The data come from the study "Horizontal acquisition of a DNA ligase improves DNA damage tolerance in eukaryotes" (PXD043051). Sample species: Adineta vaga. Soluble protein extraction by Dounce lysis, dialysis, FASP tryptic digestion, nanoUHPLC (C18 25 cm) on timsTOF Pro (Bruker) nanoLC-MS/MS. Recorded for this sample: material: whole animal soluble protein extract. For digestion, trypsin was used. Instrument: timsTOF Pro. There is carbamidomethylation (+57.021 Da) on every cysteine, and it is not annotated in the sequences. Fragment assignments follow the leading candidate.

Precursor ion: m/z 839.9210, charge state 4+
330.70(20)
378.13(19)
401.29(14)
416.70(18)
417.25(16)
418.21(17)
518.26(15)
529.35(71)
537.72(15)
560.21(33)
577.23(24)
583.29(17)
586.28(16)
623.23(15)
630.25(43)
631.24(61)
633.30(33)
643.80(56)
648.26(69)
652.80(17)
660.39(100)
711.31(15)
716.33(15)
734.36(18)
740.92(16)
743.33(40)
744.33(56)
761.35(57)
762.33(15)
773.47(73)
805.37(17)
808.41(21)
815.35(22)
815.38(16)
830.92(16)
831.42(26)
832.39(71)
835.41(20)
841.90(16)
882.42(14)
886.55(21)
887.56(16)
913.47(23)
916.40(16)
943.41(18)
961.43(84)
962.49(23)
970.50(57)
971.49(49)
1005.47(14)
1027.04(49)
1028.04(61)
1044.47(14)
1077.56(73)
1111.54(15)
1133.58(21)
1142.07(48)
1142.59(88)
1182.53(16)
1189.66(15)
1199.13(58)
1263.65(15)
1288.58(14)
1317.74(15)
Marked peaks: 660.39 -> y5, 1142.59 -> y19++ isotope, 961.43 -> b9, 1077.56 -> y18++, 773.47 -> y6, 529.35 -> y4, 832.39 -> b8, 648.26 -> b6, 631.24 -> b6-NH3, 970.50 -> y16++, 761.35 -> b7, 744.33 -> b7-NH3, 1027.04 -> y17++, 1142.07 -> y19++, 630.25 -> b6-H2O, 743.33 -> b7-H2O, 577.23 -> b5, 913.47 -> y15++, 815.35 -> b8-NH3, 1133.58 -> y19-NH3++, 886.55 -> y7, 330.70 -> y5++, 835.41 -> precursor-H2O++++, 378.13 -> int. FDD, 943.41 -> b9-H2O, 740.92 -> y12++, 1317.74 -> y11, 1189.66 -> y10, 401.29 -> y3
Likeliest peptide: QAFDDAIAELETLNEDTYKDSTLIMQLLR
Match confidence: almost certain
Modifications: none | Chemical formula: C146H234N36O52S | Monoisotopic mass: 3355.6494 Da | Error: +1.6 ppm | Explained intensity: 63% | Measured neutral mass: 3355.655 Da